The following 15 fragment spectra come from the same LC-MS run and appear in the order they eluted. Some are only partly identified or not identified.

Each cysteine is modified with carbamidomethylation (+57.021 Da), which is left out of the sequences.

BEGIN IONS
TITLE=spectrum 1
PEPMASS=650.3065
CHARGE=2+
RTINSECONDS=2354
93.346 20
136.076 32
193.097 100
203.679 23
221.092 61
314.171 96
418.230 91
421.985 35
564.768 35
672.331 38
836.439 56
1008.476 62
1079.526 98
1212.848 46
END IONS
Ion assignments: 136.076 -> Imm-Y, 193.097 -> a2, 221.092 -> b2, 836.439 -> y8, 1008.476 -> y10, 1079.526 -> y11
Peptide matches:
1. GYAGDTATTSEVK [high]
Modified residues: none | Precursor mass error: -0.4 ppm | Explained intensity: 52% | Bonds covered: 3 of 12 | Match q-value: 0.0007 | Neutral mass: 1298.598 Da

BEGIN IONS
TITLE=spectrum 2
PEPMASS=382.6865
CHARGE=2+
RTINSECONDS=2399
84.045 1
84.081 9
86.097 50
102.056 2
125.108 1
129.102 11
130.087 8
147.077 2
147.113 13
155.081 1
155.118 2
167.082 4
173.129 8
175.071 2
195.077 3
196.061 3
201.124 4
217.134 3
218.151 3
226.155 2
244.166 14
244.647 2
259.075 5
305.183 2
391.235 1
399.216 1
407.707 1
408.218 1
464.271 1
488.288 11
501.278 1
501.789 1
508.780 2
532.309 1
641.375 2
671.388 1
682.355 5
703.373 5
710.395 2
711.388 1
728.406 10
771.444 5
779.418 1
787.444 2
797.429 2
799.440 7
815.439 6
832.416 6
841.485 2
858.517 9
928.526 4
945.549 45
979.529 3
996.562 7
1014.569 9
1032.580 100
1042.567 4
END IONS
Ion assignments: -
Peptide matches: unidentified
Neutral mass: 763.358 Da
Some peaks fit a peptide that may have been co-isolated: LSSGLRINSAK, charge 3, m/z 382.56; its peaks: 147.113 -> y1, 201.124 -> b2, 218.151 -> y2, 305.183 -> y3, 532.309 -> y5, 841.485 -> b8, 858.517 -> y8, 928.526 -> b9, 945.549 -> y9, 1032.580 -> y10

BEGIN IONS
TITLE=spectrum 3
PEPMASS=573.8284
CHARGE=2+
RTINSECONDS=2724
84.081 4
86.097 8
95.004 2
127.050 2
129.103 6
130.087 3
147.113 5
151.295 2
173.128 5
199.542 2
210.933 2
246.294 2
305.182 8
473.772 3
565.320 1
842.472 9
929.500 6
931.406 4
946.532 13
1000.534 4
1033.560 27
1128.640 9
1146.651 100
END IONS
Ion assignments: -
Peptide matches: no peptide assigned
Neutral mass: 1145.642 Da

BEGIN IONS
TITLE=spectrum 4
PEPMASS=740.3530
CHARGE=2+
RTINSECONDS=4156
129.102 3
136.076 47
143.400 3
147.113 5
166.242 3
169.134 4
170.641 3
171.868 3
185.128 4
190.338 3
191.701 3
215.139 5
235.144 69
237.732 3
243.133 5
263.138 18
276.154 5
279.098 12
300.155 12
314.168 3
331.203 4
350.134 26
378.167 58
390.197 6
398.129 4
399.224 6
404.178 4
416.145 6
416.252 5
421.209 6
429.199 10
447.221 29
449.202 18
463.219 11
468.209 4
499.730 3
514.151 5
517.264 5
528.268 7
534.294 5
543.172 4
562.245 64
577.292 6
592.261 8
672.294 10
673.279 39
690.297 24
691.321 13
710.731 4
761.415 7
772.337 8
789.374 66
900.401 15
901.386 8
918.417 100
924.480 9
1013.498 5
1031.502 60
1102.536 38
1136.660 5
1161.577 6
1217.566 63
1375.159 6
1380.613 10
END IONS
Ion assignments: -
Peptide matches: unassigned
Neutral mass: 1478.691 Da

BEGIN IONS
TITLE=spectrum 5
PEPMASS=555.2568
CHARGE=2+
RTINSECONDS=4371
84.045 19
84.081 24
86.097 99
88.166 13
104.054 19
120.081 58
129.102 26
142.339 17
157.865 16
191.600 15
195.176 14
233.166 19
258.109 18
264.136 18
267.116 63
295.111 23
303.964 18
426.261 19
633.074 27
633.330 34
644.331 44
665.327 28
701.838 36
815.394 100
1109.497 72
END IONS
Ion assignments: -
Peptide matches: unknown
Neutral mass: 1108.499 Da

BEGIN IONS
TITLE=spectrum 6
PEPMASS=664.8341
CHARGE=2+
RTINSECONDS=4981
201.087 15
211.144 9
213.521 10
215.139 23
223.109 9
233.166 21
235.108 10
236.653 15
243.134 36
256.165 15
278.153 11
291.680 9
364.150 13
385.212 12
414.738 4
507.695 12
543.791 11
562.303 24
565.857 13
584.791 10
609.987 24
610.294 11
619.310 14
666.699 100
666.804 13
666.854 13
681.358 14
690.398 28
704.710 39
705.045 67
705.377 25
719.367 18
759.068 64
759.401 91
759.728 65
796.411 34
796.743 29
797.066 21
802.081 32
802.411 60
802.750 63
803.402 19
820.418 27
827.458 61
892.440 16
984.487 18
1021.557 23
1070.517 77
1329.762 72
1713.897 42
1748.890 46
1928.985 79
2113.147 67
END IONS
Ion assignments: -
Peptide matches: not identified
Neutral mass: 1327.654 Da
Some peaks fit a peptide that may have been co-isolated: AAIEYAITNDRDSVTLVHKGNIMK, charge 4, m/z 665.60; its peaks: 256.165 -> b3, 278.153 -> y2, 562.303 -> y5, 619.310 -> b6, 690.398 -> y6, 827.458 -> y7

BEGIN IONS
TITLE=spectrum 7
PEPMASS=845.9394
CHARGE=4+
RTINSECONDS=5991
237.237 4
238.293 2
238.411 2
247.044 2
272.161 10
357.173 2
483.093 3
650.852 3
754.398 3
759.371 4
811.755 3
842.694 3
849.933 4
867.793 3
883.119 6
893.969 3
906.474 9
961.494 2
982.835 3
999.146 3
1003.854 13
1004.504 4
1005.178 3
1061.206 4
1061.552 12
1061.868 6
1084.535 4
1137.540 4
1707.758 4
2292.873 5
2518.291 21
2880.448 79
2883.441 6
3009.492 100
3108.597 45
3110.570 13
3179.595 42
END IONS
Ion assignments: -
Peptide matches: unknown
Neutral mass: 3379.728 Da

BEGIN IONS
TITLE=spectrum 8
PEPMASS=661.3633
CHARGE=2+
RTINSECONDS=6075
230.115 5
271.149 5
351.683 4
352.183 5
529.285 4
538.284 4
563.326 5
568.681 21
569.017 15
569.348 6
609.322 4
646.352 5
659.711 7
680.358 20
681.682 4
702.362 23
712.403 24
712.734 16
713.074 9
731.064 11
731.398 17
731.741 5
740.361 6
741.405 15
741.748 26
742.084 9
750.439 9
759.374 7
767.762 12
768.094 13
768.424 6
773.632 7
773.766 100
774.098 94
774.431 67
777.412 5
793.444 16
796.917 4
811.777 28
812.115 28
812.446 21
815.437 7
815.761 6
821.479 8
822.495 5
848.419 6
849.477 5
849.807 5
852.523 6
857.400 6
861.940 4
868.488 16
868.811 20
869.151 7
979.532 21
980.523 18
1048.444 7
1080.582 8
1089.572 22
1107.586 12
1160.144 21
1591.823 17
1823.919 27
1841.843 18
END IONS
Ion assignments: 529.285 -> b4, 538.284 -> y4, 609.322 -> y5, 680.358 -> y6, 793.444 -> y7, 979.532 -> y8, 1089.572 -> y9-H2O, 1107.586 -> y9
Peptide matches:
1. ITQWLAAYVEK [high]
2. ITQWLAEYIGK [very low]
Different peptides fit this precursor.
Modified residues: none | Precursor mass error: +3.2 ppm | Explained intensity: 11% | Bonds covered: 6 of 10 | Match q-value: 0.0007 | Neutral mass: 1320.712 Da
Probable second peptide in the scan: ASTMGERDAELATIEFLK, charge 3, m/z 661.34; its peaks: 750.439 -> y6, 821.479 -> y7, 1591.823 -> y14, 1823.919 -> y16

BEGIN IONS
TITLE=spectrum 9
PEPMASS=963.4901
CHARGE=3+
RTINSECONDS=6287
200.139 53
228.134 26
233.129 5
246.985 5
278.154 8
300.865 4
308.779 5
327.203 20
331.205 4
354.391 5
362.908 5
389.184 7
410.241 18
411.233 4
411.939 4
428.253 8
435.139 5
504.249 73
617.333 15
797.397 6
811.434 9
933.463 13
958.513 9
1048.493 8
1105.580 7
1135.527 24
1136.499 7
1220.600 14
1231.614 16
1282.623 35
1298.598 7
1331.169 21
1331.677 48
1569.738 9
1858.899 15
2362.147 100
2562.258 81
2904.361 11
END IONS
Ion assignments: 200.139 -> a2, 228.134 -> b2, 278.154 -> y2, 327.203 -> b3, 389.184 -> y3-H2O, 410.241 -> b4-H2O, 428.253 -> b4, 504.249 -> y4, 617.333 -> y5, 1331.169 -> y24²⁺, 1331.677 -> y24²⁺+i, 2362.147 -> y21, 2562.258 -> y23
Peptide matches:
1. NIVTVGDDIETRSNIQCGSVLLPEMK [high]
Modified residues: only the fixed ones | Precursor mass error: +2.3 ppm | Explained intensity: 67% | Bonds covered: 7 of 25 | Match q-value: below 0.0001 | Neutral mass: 2887.448 Da
Probable second peptide in the scan: RALEGGINFFDTANSYSDGSSEEIVGR, charge 3, m/z 964.46; its peaks: 933.463 -> y9, 958.513 -> b9, 1048.493 -> y10, 1105.580 -> b10, 1135.527 -> y11, 1220.600 -> b11

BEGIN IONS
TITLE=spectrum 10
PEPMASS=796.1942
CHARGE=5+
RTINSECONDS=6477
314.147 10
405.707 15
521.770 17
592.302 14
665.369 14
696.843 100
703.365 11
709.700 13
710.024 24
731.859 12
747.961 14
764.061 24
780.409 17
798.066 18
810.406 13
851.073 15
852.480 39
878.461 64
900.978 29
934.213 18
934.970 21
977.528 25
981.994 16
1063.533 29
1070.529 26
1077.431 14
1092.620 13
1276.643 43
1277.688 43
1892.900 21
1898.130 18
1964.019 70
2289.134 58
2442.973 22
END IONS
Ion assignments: -
Peptide matches: not identified
Neutral mass: 3975.935 Da

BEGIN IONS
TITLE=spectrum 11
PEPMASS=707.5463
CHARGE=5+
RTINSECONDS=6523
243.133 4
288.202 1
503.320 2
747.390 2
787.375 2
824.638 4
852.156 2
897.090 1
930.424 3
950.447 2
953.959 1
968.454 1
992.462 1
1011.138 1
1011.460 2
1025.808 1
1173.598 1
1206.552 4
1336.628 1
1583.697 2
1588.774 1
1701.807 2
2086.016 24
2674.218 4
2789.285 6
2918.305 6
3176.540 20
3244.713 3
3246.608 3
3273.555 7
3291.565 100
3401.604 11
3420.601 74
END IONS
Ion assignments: 243.133 -> b2, 503.320 -> y5, 747.390 -> y7, 968.454 -> b16²⁺, 1011.138 -> b25³⁺, 1588.774 -> y27²⁺, 1701.807 -> b14-H2O, 2086.016 -> y18, 3176.540 -> y27, 3273.555 -> y28-H2O, 3291.565 -> y28, 3420.601 -> y29
Peptide matches:
1. LEDGSVLNRYWDDRDTPRPESWVEDIATAK [low]
Neutral mass: 3532.695 Da

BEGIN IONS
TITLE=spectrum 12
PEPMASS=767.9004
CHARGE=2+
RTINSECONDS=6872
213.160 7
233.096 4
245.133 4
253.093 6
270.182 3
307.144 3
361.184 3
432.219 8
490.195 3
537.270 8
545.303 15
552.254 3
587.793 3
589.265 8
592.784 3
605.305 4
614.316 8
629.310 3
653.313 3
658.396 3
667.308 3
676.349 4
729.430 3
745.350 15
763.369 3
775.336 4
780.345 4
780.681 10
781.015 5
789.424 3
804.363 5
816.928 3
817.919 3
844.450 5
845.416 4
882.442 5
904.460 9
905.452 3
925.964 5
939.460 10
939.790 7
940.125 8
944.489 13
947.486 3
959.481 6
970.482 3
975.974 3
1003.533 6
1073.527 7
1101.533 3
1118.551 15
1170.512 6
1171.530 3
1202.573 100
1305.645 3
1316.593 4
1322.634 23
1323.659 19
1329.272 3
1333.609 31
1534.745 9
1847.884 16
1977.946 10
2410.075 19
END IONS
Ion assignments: 213.160 -> b2, 270.182 -> b3, 307.144 -> y2, 605.305 -> y5, 653.313 -> y12-NH3²⁺, 676.349 -> y6, 789.424 -> y7, 904.460 -> y8, 1003.533 -> y9, 1101.533 -> y10-NH3, 1118.551 -> y10, 1322.634 -> y12
Peptide matches:
1. IVGFDVDLANALCK [very high]
Modified residues: only the fixed ones | Precursor mass error: +0.1 ppm | Explained intensity: 16% | Bonds covered: 9 of 13 | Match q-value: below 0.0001 | Neutral mass: 1533.786 Da

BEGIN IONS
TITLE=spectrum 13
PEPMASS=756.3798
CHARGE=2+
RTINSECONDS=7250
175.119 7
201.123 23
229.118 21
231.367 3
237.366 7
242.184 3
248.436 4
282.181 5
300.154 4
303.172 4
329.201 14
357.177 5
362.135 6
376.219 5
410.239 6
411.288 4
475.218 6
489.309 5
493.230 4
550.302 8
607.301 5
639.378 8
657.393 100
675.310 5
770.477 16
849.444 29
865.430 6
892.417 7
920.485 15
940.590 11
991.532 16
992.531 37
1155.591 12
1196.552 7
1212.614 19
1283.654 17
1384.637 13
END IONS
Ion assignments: -
Peptide matches: no reliable match
Neutral mass: 1510.745 Da
Some peaks fit a peptide that may have been co-isolated: LDYTLKPM(+15.99)DFSGIIPALQTK, charge 3, m/z 756.41; its peaks: 229.118 -> b2, 376.219 -> y3, 493.230 -> b4, 657.393 -> y6, 770.477 -> y7, 1384.637 -> b12

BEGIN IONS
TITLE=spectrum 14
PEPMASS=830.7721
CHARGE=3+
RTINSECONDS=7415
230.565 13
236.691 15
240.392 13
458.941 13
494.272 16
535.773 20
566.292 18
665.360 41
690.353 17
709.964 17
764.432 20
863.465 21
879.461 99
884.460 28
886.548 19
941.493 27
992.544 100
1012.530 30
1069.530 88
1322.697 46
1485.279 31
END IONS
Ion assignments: 494.272 -> b5, 566.292 -> y5, 665.360 -> y6, 764.432 -> y7, 879.461 -> y8, 884.460 -> b8, 941.493 -> b9, 992.544 -> y9, 1012.530 -> b10, 1069.530 -> b11, 1322.697 -> y13
Peptide matches:
1. SGVHIYNLGAGVGSSVLDVVNAFSK [high]
Modified residues: none | Precursor mass error: +1.2 ppm | Explained intensity: 74% | Bonds covered: 11 of 24 | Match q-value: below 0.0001 | Neutral mass: 2489.294 Da

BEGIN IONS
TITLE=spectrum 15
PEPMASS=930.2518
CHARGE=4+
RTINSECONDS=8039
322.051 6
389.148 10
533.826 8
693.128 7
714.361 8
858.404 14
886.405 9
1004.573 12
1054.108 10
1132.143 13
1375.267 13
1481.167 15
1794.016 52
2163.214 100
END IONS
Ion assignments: 389.148 -> b3, 858.404 -> b8, 1794.016 -> y17, 2163.214 -> y21
Peptide matches:
1. CDLIADGIIGAVEEVGVNVPVVVRLEGNNAELGAKK [low]
Neutral mass: 3716.978 Da

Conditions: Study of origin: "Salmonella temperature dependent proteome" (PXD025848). The sample was prepared from Salmonella enterica subsp. enterica serovar Typhimurium str. 14028S. The sample: strain: 14028s (NCTC 12023); genotype: wild type; material: whole cell lysate; treatment: growth temperature 20 °C; medium: LB medium. Cleaved with trypsin. Spectra from Q Exactive.